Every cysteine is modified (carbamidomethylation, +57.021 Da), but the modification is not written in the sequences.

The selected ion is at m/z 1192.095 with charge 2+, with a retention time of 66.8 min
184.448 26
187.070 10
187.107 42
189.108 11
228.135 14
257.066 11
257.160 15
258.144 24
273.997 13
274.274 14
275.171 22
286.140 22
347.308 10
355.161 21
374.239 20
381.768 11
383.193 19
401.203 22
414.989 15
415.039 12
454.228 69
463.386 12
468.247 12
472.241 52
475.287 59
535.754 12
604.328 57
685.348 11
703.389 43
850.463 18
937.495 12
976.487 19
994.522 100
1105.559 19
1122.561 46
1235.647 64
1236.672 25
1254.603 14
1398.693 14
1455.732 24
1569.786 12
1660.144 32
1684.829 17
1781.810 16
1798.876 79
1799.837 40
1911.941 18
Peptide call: SVVDAINDNGYLQGSFVETVQK (prob. 0.99)
Chemical formula: C104H163N27O37; Matched intensity: 73%; Bond coverage: 17 of 21; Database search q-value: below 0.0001; Source protein: Malate dehydrogenase (Mdh1, Q8MQS7); Location: 208-229; Protein's organism: Drosophila melanogaster; Neutral mass: 2382.175 Da; Stretches of unproven order: S1-V2, V3-D4, G10-Y11, Q21-K22
Peaks accounted for: 187.070 = internal DA | 187.107 = b2 | 228.135 = internal IN | 257.160 = y2-H2O | 258.144 = y2-NH3 | 275.171 = y2 | 286.140 = internal VDA | 374.239 = y3 | 383.193 = b4-H2O | 401.203 = b4 | 454.228 = b5-H2O | 472.241 = b5 | 475.287 = y4 | 604.328 = y5 | 703.389 = y6 | 850.463 = y7 | 937.495 = y8 | 994.522 = y9 | 1105.559 = y10-NH3 | 1122.561 = y10 | 1235.647 = y11 | 1455.732 = y13 | 1569.786 = y14 | 1684.829 = y15 | 1781.810 = y16-NH3 | 1798.876 = y16 | 1911.941 = y17

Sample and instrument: The sample analysed here came from Drosophila melanogaster. Experimental condition: material: flight muscle. Enzyme: trypsin. Fragment spectra were generated by HCD and measured on Q Exactive HF.